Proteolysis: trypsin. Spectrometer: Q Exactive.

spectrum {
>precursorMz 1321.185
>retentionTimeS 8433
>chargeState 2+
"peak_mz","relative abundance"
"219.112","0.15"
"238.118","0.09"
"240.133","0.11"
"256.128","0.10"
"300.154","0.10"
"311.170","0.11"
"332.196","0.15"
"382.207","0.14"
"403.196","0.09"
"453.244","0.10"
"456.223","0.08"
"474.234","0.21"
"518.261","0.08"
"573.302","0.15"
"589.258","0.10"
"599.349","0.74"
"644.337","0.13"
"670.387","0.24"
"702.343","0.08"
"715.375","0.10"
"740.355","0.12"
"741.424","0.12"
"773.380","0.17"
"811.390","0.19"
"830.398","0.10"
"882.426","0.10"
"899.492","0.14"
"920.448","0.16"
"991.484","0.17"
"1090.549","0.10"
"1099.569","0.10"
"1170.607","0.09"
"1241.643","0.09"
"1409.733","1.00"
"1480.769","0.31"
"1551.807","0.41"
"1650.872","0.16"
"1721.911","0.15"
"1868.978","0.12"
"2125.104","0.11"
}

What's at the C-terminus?
Lysine, written K.

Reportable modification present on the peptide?
No modification to report.

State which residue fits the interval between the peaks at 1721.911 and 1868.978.
The residue matching the gap of 147.067 is phenylalanine (F), residue mass 147.068.

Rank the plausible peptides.
AFLADPSAFAVAAPAAAAESAAAPAAAAAK
Estimated confidence: 0.99

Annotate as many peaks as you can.
599.349: y7, 670.387: y8, 741.424: y9, 899.492: y11, 1099.569: y13, 1170.607: y14, 1241.643: y15, 1409.733: y17, 1480.769: y18, 1551.807: y19, 1650.872: y20, 1721.911: y21, 1868.978: y22, 219.112: b2, 332.196: b3, 518.261: b5, 702.343: b7, 773.380: b8, 920.448: b9, 991.484: b10, 1090.549: b11, 238.118: PSA-H2O internal, 240.133: AAP internal, 256.128: PSA internal, 300.154: LAD internal, 311.170: AAPA internal, 382.207: PAAAA internal, 403.196: PSAF internal, 453.244: PAAAAA internal, 474.234: PSAFA internal, 573.302: PSAFAV internal

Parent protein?
60S acidic ribosomal protein P0 (RPLP0, A0A671TJZ8), residues 267 to 296.

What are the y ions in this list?
y7, y8, y9, y11, y13, y14, y15, y17, y18, y19, y20, y21 and y22.

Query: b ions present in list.
b2, b3, b5, b7, b8, b9, b10 and b11.

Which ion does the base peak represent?
m/z: 1409.733 | Ion: y17 | Description: the last 17 residues (PAAAAESAAAPAAAAAK), charge 1+